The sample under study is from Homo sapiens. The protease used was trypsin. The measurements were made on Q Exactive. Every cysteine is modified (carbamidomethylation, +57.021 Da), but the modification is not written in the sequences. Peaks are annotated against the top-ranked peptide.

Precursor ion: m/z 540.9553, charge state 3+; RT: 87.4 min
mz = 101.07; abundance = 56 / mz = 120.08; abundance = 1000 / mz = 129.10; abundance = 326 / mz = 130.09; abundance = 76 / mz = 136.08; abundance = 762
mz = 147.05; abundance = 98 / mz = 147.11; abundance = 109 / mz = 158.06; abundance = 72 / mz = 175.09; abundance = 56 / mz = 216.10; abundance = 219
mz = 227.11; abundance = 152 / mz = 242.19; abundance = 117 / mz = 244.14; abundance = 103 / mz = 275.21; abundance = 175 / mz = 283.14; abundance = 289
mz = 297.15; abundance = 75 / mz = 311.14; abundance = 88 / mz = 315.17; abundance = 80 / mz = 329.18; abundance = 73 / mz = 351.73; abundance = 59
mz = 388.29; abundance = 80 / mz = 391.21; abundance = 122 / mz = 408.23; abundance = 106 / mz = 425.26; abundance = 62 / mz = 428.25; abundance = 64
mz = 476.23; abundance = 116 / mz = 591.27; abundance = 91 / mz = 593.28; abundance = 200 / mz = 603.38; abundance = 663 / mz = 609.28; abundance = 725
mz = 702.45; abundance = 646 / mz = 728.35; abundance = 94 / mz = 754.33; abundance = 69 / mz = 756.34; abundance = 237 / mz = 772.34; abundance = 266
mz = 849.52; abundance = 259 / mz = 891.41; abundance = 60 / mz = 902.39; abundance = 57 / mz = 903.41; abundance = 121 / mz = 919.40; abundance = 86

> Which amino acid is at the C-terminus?
Lysine [K].

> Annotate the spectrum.
| m/z | ion |
|---|---|
| 147.11 | y1 |
| 275.21 | y2 |
| 388.29 | y3 |
| 603.38 | y5 |
| 702.45 | y6 |
| 351.73 | y6(2+) |
| 849.52 | y7 |
| 425.26 | y7(2+) |
| 244.14 | b2 |
| 391.21 | b3 |
| 609.28 | b4 |
| 772.34 | b5 |
| 919.40 | b6 |
| 129.10 | y1-H2O |
| 130.09 | y1-NH3 |
| 227.11 | b2-NH3 |
| 591.27 | b4-H2O |
| 754.33 | b5-H2O |
| 216.10 | int. SQ |
| 242.19 | int. LK |
| 283.14 | int. YF-CO |
| 311.14 | int. YF |
| 315.17 | int. VSQ |
| 329.18 | int. SQL |
| 428.25 | int. VSQL |
| 101.07 | imm Q |
| 120.08 | imm F |
| 136.08 | imm Y |

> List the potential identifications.
SRFW[Dioxidation]YFVSQLKK - 0.90

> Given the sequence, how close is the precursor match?
Calculated m/z: 540.9559; error: -1.2 ppm.

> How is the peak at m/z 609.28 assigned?
The identity of the m/z 609.28 peak is b4: the first 4 residues (SRFW), charge 1+.

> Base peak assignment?
For m/z 120.08, the assignment is imm F: the immonium ion of phenylalanine.

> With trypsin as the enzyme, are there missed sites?
Cleavage was missed after R2 and K11, for a total of 2.